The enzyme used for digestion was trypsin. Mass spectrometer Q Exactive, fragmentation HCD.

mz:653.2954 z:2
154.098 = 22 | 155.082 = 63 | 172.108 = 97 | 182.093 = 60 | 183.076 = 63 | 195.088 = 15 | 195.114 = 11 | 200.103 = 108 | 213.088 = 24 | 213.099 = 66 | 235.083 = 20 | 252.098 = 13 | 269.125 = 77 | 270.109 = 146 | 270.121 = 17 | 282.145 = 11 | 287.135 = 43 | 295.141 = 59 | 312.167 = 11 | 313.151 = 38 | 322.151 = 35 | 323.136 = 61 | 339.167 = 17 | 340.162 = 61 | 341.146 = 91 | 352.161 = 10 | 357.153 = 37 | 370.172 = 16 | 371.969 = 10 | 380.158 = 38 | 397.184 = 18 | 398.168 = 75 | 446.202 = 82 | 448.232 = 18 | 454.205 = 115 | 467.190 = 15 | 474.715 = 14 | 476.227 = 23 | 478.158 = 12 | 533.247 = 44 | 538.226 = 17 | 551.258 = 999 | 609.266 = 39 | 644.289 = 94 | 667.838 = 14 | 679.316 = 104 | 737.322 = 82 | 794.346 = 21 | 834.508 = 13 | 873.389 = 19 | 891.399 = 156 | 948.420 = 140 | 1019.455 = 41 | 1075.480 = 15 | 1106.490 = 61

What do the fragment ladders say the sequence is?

Precursor: m/z 653.2954; charge: 2+; neutral mass: 1304.576 Da.

Take water plus a proton (19.018) as the start and read the y series from the C-terminus:
y2 213.099: +194.081 = perhaps G + H (order unknown)
y3 270.121: +57.022 = G
y4 357.153: +87.032 = S
y5 454.205: +97.052 = P
y6 551.258: +97.053 = P
y? 679.316: +128.058 = perhaps Q, or A + G (order unknown)
y? 794.346: +115.030 = D
y? 891.399: +97.053 = P
y? 948.420: +57.021 = G
y? 1019.455: +71.035 = A
y? 1106.490: +87.035 = S
From the last y ion to the whole peptide (MH+): 199.09 = perhaps A + Q (order unknown)

b fragments, read from the N-terminus, starting with one proton (1.007):
b2 200.103: +199.096 = perhaps A + Q (order unknown)
b3 287.135: +87.032 = S

That gives (199.096 Da)SAGPD(128.058 Da)PPSG(194.081 Da); these steps do not settle the rest.

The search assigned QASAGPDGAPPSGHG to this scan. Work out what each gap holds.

QA accounts for the 199.096 gap (calc. 199.096).
GA accounts for the 128.058 gap (calc. 128.059).
HG accounts for the 194.081 gap (calc. 194.080).
The whole peptide comes to 1304.575 Da, against 1304.576 measured.

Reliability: confident, 99%
Explained peaks: [(213.099, "y2+"), (270.121, "y3+"), (357.153, "y4+"), (454.205, "y5+"), (551.258, "y6+"), (679.316, "y8+"), (340.162, "y8++"), (794.346, "y9+"), (891.399, "y10+"), (446.202, "y10++"), (948.420, "y11+"), (474.715, "y11++"), (1019.455, "y12+"), (1106.490, "y13+"), (200.103, "b2+"), (287.135, "b3+"), (195.088, "y2-H2O+"), (533.247, "y6-H2O+"), (873.389, "y10-H2O+"), (182.093, "b2-H2O+"), (183.076, "b2-NH3+"), (269.125, "b3-H2O+"), (270.109, "b3-NH3+"), (341.146, "b4-NH3+"), (397.184, "b5-H2O+"), (398.168, "b5-NH3+"), (609.266, "b7-H2O+"), (737.322, "b9-H2O+"), (1075.480, "b13-H2O+"), (172.108, "a2+"), (644.289, "parent-H2O++"), (155.082, "int. GP"), (195.114, "int. PP"), (213.088, "int. PD"), (282.145, "int. PPS"), (313.151, "int. SAGP"), (339.167, "int. PPSG"), (476.227, "int. PPSGH")]